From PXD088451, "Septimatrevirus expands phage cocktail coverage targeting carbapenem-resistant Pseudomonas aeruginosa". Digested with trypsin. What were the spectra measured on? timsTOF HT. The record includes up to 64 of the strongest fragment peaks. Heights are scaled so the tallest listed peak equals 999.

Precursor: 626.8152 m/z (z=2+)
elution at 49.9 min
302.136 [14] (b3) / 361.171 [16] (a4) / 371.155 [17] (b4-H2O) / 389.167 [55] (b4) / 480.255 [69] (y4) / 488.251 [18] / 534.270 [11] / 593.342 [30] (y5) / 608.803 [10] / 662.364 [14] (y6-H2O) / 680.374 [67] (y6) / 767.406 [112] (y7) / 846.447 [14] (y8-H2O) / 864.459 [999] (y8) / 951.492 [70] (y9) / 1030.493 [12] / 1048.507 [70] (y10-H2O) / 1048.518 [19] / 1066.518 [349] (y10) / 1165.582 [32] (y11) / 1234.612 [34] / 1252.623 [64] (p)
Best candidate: SVN(+0.98)SPSSISFAR
Reliability: near certain
Mods: deamidation on N3
Formula: C53H85N15O20
Monoisotopic mass: 1251.6095 Da
Cleavages seen: 8 of 11
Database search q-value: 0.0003
Order not shown by the fragments: S9-R12